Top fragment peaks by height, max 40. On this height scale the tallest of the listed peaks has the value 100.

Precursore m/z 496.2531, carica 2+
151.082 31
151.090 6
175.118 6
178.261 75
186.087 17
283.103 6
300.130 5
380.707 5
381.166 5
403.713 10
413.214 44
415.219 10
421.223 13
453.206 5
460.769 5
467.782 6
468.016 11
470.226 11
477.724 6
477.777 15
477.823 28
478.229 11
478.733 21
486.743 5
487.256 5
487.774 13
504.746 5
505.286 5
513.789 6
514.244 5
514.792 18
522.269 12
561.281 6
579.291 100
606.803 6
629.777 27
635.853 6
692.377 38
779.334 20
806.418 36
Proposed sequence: NANLGTVM(+15.99)R
Estimated confidence: 99%
Could also be: nothing close
Bonds covered: 6 of 8 | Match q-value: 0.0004 | Taxon: Homo sapiens | Observed mass: 990.492 Da | Order not fixed by the main ion series: N1-A2, V7-M8
What each peak is:
151.082 31 none
151.090 6 none
175.118 6 y1
178.261 75 none
186.087 17 b2
283.103 6 b3-17
300.130 5 b3
380.707 5 none
381.166 5 none
403.713 10 y7^2+
413.214 44 b4
415.219 10 none
421.223 13 y3
453.206 5 b5-17
460.769 5 none
467.782 6 none
468.016 11 none
470.226 11 none
477.724 6 none
477.777 15 none
477.823 28 none
478.229 11 none
478.733 21 none
486.743 5 none
487.256 5 none
487.774 13 none
504.746 5 none
505.286 5 none
513.789 6 none
514.244 5 none
514.792 18 none
522.269 12 y4
561.281 6 y5-18
579.291 100 y5
606.803 6 none
629.777 27 none
635.853 6 none
692.377 38 y6
779.334 20 none
806.418 36 y7

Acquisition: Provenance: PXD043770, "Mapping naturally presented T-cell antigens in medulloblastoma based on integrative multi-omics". The sample originates from Homo sapiens. Sample details: material: brain tumor tissue; clinical group: medulloblastoma; extract: HLA class I immunoprecipitation (W6/32). The peptides under study were measured in the absence of a protease digestion step. Setup: Orbitrap Fusion Lumos, CID.